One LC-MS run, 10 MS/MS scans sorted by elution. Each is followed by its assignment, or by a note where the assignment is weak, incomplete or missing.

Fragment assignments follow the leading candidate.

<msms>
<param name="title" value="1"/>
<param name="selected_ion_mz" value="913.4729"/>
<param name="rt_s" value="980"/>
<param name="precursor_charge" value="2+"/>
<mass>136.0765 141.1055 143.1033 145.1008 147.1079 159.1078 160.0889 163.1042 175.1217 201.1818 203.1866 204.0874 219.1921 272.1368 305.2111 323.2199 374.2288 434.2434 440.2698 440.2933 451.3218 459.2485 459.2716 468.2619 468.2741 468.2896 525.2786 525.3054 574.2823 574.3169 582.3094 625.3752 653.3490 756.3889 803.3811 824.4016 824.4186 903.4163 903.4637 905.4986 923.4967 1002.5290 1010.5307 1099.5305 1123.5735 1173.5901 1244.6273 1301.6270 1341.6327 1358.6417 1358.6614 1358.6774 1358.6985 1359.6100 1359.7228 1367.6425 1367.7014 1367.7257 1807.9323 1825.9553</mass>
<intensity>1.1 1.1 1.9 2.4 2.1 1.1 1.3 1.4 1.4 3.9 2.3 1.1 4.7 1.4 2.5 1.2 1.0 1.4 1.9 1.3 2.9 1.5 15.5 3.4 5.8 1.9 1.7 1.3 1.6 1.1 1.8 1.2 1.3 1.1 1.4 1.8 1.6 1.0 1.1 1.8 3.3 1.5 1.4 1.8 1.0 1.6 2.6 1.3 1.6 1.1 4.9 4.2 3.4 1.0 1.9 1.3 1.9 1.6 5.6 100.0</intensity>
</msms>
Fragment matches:
175.1217	y1
459.2716	y4
903.4637	y8
1002.5290	y9
1173.5901	y11
1244.6273	y12
1301.6270	y13
1358.6614	y14
468.2741	b1
525.3054	b2
582.3094	b3
653.3490	b4
824.4186	b6
923.4967	b7
1010.5307	b8
1367.7014	b11
272.1368	y2-NH3
1099.5305	y10-NH3
1341.6327	y14-NH3
905.4986	b7-H2O
1825.9553	parent
136.0765	Y immonium
Best match: [iTRAQ8plex]-YGGAGNVSIEN[Deamidated]GLNR
Match probability: 98%
PTMs: an iTRAQ 8-plex tag on the N-terminus and deamidation on N11 | Theoretical neutral mass: 1824.9273 Da | Cleavages seen: 9 of 14

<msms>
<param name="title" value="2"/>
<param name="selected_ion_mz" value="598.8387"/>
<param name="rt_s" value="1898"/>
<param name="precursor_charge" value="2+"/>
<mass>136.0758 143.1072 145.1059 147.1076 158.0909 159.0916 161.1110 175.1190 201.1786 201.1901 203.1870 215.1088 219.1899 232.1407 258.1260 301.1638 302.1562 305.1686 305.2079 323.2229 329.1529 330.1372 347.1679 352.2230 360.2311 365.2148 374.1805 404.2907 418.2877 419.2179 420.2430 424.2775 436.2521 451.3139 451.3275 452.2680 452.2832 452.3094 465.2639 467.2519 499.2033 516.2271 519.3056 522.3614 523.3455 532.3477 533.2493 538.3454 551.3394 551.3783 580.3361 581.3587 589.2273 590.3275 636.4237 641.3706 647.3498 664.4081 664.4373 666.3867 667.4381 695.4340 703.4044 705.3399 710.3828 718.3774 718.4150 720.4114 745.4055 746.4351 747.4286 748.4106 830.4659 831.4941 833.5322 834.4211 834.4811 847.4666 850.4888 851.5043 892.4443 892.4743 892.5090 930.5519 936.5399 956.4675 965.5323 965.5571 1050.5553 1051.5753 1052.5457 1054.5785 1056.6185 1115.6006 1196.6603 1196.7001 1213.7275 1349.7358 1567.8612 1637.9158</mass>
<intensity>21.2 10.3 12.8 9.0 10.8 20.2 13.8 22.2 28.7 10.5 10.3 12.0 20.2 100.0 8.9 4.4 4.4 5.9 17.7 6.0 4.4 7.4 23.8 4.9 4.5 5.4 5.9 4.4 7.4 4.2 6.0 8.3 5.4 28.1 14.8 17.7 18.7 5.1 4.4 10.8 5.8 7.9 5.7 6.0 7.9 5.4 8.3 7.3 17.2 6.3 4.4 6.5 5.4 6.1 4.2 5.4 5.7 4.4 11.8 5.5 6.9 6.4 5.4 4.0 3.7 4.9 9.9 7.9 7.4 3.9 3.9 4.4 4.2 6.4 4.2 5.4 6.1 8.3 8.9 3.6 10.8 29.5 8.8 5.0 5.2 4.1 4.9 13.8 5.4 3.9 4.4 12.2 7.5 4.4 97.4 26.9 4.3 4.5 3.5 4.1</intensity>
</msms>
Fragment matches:
175.1190	y1
232.1407	y2
347.1679	y3
533.2493	y4
745.4055	y6
452.2832	b1
551.3394	b2
664.4373	b3
965.5323	b5
158.0909	y1-NH3
330.1372	y3-NH3
516.2271	y4-NH3
523.3455	a2
590.3275	parent-NH3²⁺
159.0916	W immonium
Best match: [iTRAQ8plex]-FVLWN[Deamidated]GR
Match probability: 99%
PTMs: an iTRAQ 8-plex tag on the N-terminus and deamidation on N5 | Theoretical neutral mass: 1195.6656 Da | Cleavages seen: 6 of 6

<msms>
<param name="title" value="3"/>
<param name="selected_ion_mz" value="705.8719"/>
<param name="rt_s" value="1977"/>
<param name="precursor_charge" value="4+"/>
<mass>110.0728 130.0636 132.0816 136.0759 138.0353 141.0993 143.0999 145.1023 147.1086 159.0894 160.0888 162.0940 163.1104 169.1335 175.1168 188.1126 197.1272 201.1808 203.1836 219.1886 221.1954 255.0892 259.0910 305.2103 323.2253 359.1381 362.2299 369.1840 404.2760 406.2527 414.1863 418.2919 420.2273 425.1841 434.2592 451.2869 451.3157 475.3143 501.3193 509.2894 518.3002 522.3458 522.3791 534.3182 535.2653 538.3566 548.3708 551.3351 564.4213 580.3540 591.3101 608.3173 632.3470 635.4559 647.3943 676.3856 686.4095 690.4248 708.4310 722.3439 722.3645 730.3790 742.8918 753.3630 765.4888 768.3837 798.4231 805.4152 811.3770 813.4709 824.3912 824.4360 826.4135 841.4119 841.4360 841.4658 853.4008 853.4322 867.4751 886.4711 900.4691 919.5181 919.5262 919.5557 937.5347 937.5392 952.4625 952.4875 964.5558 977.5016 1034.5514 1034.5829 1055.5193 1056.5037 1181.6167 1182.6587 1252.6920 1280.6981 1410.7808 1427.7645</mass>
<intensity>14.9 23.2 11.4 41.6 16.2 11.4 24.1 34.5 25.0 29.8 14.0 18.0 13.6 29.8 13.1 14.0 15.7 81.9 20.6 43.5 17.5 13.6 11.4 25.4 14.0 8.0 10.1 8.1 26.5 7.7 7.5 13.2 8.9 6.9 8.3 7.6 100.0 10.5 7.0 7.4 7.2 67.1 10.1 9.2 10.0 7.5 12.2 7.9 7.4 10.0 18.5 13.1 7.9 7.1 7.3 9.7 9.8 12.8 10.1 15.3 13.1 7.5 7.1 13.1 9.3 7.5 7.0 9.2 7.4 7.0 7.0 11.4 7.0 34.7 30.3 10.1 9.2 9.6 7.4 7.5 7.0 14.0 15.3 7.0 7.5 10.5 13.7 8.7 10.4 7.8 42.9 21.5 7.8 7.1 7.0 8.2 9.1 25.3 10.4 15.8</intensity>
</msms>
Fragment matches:
451.3157	y1
522.3458	y2
708.4310	y3
404.2760	b1
919.5262	b5
1034.5514	b6
1181.6167	b7
591.3101	b7²⁺
1280.6981	b8
1427.7645	b9
742.8918	b10²⁺
690.4248	b3-NH3
841.4360	b12-H2O²⁺
1252.6920	a8
369.1840	internal RPD
159.0894	W immonium
305.2103	whole tag
Best match: [iTRAQ8plex]-VFRPDN[Deamidated]FVFGQSGAGNNWAK[iTRAQ8plex]
Match probability: 40%

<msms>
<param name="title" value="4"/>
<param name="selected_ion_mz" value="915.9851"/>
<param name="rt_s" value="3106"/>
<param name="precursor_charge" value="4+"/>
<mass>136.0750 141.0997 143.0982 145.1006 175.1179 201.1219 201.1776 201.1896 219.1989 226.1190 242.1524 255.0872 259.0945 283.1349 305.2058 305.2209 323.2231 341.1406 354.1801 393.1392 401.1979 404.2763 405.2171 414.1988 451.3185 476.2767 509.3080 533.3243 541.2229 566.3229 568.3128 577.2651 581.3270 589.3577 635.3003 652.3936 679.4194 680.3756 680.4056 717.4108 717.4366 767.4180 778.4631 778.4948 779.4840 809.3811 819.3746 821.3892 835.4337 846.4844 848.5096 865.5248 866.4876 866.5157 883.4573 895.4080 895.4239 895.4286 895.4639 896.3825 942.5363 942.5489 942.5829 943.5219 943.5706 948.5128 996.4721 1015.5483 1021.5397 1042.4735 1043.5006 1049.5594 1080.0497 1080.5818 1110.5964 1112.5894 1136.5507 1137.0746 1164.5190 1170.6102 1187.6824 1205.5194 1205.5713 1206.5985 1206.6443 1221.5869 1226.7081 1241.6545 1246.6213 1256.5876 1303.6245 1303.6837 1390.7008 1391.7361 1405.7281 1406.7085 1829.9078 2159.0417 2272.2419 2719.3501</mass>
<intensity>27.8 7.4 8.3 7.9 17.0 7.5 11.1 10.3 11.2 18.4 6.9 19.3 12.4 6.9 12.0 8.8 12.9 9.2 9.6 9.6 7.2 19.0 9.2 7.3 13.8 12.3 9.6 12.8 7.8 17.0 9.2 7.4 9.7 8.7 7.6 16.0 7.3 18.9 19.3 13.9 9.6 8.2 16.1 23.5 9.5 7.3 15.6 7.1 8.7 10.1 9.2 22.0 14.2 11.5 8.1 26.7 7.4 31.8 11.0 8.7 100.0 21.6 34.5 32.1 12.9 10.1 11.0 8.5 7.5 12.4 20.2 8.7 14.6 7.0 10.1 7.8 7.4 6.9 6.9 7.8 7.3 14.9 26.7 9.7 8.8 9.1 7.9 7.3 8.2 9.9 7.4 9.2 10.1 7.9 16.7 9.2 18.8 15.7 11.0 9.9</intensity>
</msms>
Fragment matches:
175.1179	y1
476.2767	y4
589.3577	y5
717.4366	y6
942.5363	y8
1226.7081	y11
404.2763	b1
533.3243	b2
680.4056	b3
767.4180	b4
2159.0417	b16
1080.0497	b16²⁺
1246.6213	b19²⁺
1303.6245	b20²⁺
2719.3501	b21
1221.5869	b8-NH3
652.3936	a3
136.0750	Y immonium
Best match: [iTRAQ8plex]-VEFSN[Deamidated]N[Deamidated]LQILDLSHNQIYGNIPQQLTTVR
Match probability: 25%
Next best: [iTRAQ8plex]-VEFSNN[Deamidated]LQILDLSHN[Deamidated]QIYGNIPQQLTTVR (prob. 15%); [iTRAQ8plex]-VEFSN[Deamidated]NLQILDLSHN[Deamidated]QIYGNIPQQLTTVR (prob. 10%); [iTRAQ8plex]-VEFSNN[Deamidated]LQ[Deamidated]ILDLSHNQIYGNIPQQLTTVR (prob. 10%)

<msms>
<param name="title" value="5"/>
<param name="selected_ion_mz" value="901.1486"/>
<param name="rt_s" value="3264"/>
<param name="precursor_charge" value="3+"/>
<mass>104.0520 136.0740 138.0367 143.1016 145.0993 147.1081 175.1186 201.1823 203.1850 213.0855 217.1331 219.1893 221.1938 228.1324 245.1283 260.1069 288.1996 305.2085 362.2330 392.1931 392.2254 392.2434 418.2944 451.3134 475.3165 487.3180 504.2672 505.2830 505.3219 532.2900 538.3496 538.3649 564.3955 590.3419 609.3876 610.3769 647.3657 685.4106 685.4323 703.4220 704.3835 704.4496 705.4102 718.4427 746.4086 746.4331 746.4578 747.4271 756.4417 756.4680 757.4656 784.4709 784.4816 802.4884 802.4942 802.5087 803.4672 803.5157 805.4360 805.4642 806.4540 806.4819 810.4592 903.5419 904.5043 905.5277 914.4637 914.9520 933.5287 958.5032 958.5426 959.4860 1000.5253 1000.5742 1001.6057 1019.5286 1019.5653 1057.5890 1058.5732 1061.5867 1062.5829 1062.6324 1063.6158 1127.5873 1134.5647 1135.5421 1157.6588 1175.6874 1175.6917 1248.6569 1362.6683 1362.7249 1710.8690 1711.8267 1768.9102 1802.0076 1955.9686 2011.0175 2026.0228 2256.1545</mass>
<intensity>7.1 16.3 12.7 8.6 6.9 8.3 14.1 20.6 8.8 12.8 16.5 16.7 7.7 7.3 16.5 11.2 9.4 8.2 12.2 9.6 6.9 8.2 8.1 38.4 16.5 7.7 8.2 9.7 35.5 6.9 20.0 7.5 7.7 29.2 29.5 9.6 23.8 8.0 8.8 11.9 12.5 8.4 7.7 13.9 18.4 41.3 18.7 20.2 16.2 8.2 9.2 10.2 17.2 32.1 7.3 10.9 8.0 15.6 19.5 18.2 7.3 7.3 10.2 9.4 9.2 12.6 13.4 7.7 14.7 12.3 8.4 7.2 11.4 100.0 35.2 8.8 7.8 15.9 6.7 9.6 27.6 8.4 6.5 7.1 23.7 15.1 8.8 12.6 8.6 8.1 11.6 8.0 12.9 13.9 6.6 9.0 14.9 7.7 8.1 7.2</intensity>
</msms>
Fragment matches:
175.1186	y1
288.1996	y2
504.2672	y4
704.3835	y6
805.4360	y7
904.5043	y8
1019.5286	y9
1134.5647	y10
1362.6683	y12
392.2434	b1
505.3219	b2
703.4220	b4
802.4942	b5
933.5287	b6
1061.5867	b7
487.3180	b2-H2O
685.4106	b4-H2O
784.4816	b5-H2O
1157.6588	b8-NH3
104.0520	M immonium
136.0740	Y immonium
305.2085	whole tag
1062.5829	b7 isotope
Best match: [iTRAQ8plex]-SLPTVMQIYN[Deamidated]LDDVTSISELR as its M+2 isotope
Match probability: 50%
Next best: [iTRAQ8plex]-SLPTVMQIYNLDDVTSISELR as its M+3 isotope (prob. 40%)

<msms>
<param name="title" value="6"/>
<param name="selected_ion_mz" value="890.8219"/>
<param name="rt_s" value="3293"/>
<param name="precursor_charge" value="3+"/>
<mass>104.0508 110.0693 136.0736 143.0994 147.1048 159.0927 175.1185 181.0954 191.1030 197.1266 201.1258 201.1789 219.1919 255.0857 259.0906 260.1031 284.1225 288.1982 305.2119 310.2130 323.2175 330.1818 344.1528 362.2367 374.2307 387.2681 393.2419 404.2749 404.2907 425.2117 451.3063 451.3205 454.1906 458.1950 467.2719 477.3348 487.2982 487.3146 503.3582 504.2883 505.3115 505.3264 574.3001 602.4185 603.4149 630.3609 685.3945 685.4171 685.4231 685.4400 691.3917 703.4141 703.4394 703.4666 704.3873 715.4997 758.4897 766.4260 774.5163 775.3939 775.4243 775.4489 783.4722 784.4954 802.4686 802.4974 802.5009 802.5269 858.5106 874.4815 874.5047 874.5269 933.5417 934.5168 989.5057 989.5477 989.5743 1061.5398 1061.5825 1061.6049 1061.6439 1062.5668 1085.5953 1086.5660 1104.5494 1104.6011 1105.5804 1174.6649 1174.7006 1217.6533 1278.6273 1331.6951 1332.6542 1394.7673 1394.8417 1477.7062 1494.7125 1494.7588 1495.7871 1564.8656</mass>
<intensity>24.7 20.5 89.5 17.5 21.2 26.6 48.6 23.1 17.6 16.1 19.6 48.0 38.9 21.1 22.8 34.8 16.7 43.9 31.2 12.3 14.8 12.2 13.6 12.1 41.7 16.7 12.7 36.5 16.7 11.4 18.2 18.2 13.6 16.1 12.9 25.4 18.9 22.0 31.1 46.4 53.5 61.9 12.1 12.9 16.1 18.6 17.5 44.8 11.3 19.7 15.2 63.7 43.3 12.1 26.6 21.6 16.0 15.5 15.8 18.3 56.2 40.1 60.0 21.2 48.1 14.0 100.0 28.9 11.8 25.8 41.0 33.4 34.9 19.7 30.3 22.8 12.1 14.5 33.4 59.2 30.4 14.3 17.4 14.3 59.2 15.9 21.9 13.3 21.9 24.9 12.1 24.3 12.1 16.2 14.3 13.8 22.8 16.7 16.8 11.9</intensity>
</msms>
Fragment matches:
175.1185	y1
288.1982	y2
704.3873	y6
775.4243	y7
874.5047	y8
1104.5494	y10
1217.6533	y11
1331.6951	y12
1494.7588	y13
505.3264	b2
703.4394	b4
802.4974	b5
933.5417	b6
1061.6049	b7
1174.6649	b8
1564.8656	b11
1477.7062	y13-NH3
487.3146	b2-H2O
685.4171	b4-H2O
784.4954	b5-H2O
477.3348	a2
104.0508	M immonium
136.0736	Y immonium
305.2119	whole tag
Best match: [iTRAQ8plex]-SLPTVMQIYNLDDVASISELR as its M+2 isotope
Match probability: 90%
PTMs: an iTRAQ 8-plex tag on the N-terminus | Theoretical neutral mass: 2667.4096 Da | Cleavages seen: 14 of 20

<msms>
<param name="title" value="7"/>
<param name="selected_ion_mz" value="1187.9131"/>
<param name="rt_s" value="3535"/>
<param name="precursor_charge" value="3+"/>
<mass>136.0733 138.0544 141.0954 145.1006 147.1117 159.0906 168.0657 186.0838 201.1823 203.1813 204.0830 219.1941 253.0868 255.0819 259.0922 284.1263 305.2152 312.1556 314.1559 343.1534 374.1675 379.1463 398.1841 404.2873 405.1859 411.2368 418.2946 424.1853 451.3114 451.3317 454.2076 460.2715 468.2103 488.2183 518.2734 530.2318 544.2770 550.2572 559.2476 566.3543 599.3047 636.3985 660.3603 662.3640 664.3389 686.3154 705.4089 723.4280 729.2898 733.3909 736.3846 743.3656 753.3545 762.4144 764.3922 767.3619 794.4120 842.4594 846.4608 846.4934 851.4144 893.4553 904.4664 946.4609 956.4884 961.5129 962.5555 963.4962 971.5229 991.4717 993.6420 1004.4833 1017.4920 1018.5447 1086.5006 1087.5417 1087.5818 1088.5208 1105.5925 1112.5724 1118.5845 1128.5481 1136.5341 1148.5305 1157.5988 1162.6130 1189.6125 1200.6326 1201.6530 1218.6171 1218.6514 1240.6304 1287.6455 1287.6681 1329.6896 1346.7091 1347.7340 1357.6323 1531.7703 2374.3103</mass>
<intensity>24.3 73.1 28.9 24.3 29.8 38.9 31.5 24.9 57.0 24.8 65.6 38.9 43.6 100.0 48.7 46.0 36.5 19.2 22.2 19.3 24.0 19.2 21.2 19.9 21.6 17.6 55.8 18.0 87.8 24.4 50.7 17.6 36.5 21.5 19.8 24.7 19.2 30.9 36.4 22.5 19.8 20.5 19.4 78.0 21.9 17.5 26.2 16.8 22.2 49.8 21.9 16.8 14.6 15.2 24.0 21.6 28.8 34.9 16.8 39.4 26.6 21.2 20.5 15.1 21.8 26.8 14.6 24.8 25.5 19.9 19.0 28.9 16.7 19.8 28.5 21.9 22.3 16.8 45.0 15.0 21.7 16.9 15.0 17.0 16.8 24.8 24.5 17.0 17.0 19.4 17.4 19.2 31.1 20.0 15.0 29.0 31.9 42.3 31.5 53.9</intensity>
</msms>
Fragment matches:
451.3114	y1
566.3543	y2
842.4594	y4
1357.6323	y9
418.2946	b1
662.3640	b3
733.3909	b4
846.4934	b5
961.5129	b6
1018.5447	b7
1218.6514	b9
1346.7091	b10
1087.5417	b8-H2O
1200.6326	b9-H2O
1329.6896	b10-NH3
705.4089	a4
159.0906	W immonium
Best match: [iTRAQ8plex]-IEDAIDGSIQWLDSN[Deamidated]QLAEADEFEDK[iTRAQ8plex] as its M+1 isotope
Match probability: 65%
Next best: [iTRAQ8plex]-IEDAIDGSIQWLDSNQ[Deamidated]LAEADEFEDK[iTRAQ8plex] as its M+1 isotope (prob. 10%); [iTRAQ8plex]-IEDAIDGSIQWLDSN[Deamidated]Q[Deamidated]LAEADEFEDK[iTRAQ8plex] (prob. 10%)

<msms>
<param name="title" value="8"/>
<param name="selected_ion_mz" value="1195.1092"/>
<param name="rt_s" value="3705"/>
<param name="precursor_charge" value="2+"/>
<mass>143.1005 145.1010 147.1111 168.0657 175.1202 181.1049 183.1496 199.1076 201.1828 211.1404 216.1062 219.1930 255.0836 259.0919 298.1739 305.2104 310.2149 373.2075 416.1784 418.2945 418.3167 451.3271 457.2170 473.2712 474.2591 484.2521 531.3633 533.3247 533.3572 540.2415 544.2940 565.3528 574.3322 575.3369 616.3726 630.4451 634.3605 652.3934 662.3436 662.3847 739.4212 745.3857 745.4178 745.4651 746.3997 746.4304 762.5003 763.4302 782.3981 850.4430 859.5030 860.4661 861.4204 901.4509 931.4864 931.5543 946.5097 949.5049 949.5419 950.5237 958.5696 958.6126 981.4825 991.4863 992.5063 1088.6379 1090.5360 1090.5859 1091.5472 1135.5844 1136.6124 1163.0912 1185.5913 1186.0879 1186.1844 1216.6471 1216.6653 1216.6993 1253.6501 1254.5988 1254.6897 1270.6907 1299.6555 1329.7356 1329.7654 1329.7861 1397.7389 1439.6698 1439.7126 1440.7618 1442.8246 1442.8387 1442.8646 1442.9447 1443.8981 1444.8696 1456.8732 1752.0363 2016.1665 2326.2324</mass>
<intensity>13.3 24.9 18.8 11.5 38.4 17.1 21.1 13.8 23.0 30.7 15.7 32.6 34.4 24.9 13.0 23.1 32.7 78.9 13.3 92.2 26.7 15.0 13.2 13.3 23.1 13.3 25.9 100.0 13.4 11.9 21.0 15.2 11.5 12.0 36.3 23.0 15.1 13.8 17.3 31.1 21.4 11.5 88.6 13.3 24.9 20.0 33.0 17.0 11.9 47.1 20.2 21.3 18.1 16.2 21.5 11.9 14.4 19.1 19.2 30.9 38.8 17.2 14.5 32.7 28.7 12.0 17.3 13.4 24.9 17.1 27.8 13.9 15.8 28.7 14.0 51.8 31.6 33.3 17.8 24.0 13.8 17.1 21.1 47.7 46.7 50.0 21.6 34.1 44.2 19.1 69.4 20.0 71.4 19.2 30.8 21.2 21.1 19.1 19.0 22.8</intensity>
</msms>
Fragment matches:
175.1202	y1
616.3726	y6
745.4178	y7
991.4863	y9
1090.5360	y10
1439.7126	y12
418.2945	b1
533.3247	b2
850.4430	b5
949.5049	b6
1135.5844	b7
1397.7389	b9
931.4864	b6-H2O
634.3605	a3
1185.5913	parent-H2O²⁺
1186.0879	parent-NH3²⁺
305.2104	whole tag
1091.5472	y10 isotope
Best match: [iTRAQ8plex]-LDETSVWYVMDELGSALR as its M+1 isotope
Match probability: 99%
PTMs: an iTRAQ 8-plex tag on the N-terminus | Theoretical neutral mass: 2387.1986 Da | Cleavages seen: 10 of 17

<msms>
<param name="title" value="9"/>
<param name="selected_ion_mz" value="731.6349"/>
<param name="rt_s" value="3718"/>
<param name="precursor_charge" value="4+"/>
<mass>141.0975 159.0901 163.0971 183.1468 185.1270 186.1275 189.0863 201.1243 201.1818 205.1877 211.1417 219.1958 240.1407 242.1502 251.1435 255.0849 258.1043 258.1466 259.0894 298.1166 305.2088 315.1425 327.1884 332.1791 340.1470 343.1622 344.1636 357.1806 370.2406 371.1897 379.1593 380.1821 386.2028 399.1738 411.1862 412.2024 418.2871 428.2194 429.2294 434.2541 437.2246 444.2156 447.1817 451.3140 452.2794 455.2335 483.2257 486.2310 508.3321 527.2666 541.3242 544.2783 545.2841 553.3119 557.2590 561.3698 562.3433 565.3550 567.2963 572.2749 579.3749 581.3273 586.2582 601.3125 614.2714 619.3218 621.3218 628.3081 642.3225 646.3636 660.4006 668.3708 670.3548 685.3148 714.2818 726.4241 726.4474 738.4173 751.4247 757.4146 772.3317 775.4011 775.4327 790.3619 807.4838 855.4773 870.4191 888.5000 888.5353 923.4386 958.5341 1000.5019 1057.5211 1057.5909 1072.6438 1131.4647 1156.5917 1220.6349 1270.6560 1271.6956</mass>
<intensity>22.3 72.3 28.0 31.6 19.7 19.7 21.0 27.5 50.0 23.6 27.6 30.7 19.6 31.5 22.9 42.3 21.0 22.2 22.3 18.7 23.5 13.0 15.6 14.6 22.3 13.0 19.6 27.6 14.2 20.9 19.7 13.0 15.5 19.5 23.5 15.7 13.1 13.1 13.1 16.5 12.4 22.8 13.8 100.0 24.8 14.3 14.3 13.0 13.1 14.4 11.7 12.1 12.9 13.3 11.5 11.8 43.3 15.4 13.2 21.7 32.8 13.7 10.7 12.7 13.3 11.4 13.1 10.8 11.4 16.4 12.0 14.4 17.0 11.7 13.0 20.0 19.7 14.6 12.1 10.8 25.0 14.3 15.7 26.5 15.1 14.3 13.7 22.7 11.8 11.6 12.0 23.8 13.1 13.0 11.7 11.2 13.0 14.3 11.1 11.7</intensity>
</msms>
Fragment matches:
451.3140	y1
579.3749	y2
726.4474	y3
855.4773	y4
1270.6560	y8
258.1466	b3
444.2156	b4
572.2749	b6
790.3619	b8
1000.5019	b10
562.3433	y2-NH3
483.2257	b5-H2O
685.3148	b7-H2O
772.3317	b8-H2O
315.1425	internal WGA
371.1897	internal IQE
581.3273	internal PIIQE
159.0901	W immonium
Best match: ASVWGAMSPIIQEVALNVDSEFQK[iTRAQ8plex]
Match probability: 90%
PTMs: an iTRAQ 8-plex tag on K24 | Theoretical neutral mass: 2922.5104 Da | Cleavages seen: 10 of 23

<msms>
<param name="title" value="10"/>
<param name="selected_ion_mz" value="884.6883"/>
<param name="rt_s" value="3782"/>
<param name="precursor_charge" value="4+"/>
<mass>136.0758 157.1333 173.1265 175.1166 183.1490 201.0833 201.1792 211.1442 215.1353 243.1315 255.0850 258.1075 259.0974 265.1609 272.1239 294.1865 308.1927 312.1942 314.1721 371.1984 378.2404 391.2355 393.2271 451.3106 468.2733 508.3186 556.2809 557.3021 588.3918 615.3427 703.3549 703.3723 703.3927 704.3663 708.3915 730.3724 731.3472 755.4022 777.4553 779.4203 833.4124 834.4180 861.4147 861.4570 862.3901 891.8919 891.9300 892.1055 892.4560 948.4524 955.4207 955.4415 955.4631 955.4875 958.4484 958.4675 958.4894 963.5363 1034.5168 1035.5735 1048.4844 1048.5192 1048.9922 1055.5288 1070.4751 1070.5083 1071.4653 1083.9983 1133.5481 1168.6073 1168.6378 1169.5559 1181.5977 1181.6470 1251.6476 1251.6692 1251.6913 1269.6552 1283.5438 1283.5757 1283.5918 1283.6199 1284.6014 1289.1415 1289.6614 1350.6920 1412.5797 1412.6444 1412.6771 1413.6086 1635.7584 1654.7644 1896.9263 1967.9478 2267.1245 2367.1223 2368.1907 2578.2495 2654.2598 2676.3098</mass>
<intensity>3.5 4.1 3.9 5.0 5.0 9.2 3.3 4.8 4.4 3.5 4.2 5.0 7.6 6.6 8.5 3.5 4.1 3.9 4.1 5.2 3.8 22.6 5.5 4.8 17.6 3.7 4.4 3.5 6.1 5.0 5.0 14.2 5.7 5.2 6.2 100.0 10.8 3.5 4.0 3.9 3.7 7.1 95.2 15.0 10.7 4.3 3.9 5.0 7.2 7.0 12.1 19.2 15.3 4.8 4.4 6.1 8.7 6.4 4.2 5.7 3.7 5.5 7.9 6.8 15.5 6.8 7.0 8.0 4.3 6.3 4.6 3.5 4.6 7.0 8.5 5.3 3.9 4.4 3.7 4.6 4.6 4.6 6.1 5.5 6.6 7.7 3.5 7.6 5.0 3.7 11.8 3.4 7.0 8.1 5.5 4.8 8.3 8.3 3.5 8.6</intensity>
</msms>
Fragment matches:
175.1166	y1
393.2271	y3
556.2809	y4
703.3549	y5
955.4415	y7
1070.4751	y8
1169.5559	y9
1283.5757	y10
1412.6444	y11
891.8919	y14²⁺
948.4524	y15²⁺
1048.4844	y17²⁺
1083.9983	y18²⁺
1133.5481	y19²⁺
2367.1223	y20
1289.1415	y22²⁺
892.1055	y23³⁺
468.2733	b1
615.3427	b2
730.3724	b3
861.4147	b4
958.4675	b5
1055.5288	b6
1168.6073	b7
1269.6552	b8
1635.7584	y13-H2O
1251.6476	b8-H2O
1350.6920	b9-H2O
833.4124	a4
183.1490	internal PL-CO
211.1442	internal PL
258.1075	internal EQ
272.1239	internal AEA
312.1942	internal PLT
314.1721	internal EAI
136.0758	Y immonium
834.4180	a4 isotope
1048.9922	y17²⁺ isotope
Best match: [iTRAQ8plex]-YFDMPPLTVAEAIEQLENVDHDFYAFR as its M+1 isotope
Match probability: 99%
PTMs: an iTRAQ 8-plex tag on the N-terminus | Theoretical neutral mass: 3533.7120 Da | Cleavages seen: 21 of 26

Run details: Organism: Arachis hypogaea. Recorded for this sample: run type: fraction series; material: shell; extract: high-pH reversed-phase peptide fraction; itraq channels: mixed treatment conditions. Enzyme used for proteolysis: trypsin. The spectra were recorded on TripleTOF 5600.